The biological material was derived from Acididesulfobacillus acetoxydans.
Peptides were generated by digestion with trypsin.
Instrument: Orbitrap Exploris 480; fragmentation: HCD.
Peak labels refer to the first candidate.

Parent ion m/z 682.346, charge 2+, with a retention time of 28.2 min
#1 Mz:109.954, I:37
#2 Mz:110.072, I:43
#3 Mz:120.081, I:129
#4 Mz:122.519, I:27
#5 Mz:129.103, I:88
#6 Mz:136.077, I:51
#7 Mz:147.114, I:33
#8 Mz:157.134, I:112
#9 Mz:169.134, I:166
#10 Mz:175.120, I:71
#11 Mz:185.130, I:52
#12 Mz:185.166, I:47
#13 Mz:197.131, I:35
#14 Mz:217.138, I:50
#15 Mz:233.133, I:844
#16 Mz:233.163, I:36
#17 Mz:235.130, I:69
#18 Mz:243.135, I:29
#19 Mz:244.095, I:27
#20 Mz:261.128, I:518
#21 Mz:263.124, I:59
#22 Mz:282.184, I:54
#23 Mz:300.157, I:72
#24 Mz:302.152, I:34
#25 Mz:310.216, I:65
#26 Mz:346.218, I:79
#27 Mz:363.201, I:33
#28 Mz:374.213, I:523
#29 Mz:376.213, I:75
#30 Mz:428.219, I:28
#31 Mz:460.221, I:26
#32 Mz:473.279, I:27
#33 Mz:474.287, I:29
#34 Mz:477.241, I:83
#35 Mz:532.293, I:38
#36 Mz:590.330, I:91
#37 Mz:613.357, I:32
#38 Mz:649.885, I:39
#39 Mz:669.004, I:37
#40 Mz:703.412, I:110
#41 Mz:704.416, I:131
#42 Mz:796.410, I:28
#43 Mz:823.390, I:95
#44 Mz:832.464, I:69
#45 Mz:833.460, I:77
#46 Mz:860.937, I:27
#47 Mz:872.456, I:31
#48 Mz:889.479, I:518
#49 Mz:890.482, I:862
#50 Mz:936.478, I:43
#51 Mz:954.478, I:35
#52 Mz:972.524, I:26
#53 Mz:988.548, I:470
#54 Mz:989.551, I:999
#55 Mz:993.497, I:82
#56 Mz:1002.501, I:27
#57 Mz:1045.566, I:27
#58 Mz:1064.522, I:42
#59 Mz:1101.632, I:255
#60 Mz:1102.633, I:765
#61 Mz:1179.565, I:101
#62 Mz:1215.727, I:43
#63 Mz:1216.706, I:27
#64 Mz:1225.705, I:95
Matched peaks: 120.081 = imm(F), 157.134 = a2, 1179.565 = y11, 823.390 = y7, 129.103 = y1-18, 993.497 = y9, 300.157 = b3, 185.130 = b2, 936.478 = y8, 1064.522 = y10, 147.114 = y1, 428.219 = b5
Likeliest peptide: AIDAGLGEDFIDK (90%)
Modifications: none; Molecular formula: C60H94N14O22; Calculated mass: 1362.6667 Da; Bonds covered: 6 of 12; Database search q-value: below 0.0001